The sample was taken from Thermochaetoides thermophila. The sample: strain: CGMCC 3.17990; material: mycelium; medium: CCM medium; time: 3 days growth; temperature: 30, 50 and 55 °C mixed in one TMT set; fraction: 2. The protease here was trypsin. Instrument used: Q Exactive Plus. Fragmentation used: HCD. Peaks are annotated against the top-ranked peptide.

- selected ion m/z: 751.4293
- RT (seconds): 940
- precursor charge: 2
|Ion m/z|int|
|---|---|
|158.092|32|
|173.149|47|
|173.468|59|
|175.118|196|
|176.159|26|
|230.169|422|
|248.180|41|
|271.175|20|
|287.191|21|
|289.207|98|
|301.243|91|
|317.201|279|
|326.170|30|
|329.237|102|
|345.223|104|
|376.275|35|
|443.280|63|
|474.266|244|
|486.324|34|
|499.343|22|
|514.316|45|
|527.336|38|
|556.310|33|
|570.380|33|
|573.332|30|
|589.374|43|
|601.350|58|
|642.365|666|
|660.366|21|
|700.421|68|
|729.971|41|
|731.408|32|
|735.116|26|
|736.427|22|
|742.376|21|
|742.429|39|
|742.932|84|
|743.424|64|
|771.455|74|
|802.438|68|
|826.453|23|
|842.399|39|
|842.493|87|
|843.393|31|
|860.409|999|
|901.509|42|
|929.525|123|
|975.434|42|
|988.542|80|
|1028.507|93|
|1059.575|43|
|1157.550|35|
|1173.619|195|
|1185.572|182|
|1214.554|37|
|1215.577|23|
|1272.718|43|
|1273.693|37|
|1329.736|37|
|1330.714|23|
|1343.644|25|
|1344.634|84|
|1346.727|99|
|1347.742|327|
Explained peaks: 175.118 y1 +R; 573.332 y5; 660.366 y6 +S; 731.408 y7 +A; 802.438 y8 +A; 901.509 y9 +V; 988.542 y10 +S; 1059.575 y11 +A; 1173.619 y12 +N; 329.237 b1 +(+229.16)-V; 443.280 b2 +N; 514.316 b3 +A; 601.350 b4 +S; 700.421 b5 +V; 771.455 b6 +A; 842.493 b7 +A; 929.525 b8 +S; 158.092 y1-NH3; 271.175 y2-NH3; 556.310 y5-NH3; 301.243 a1; 486.324 a3; 742.429 p-H2O²⁺; 230.169 intact tag
Top hit: (+229.16)-VNASVAASPTSLR (prob. 99%)
Monoisotopic mass: 1500.8463 Da; Intensity explained: 32%; Cleavages seen: 9 of 12; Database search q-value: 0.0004; Taxon: Chaetomium thermophilum; Observed mass: 1500.844 Da; Order taken from the database: P9-L12
Another precursor seems to contribute: (+229.16)-SPIDPSSDEGIR (2+, m/z 751.39): 345.223 y3; 474.266 y4; 527.336 b3; 642.365 b4; 826.453 b6; 860.409 y8; 975.434 y9; 1028.507 b8; 1157.550 b9; 1185.572 y11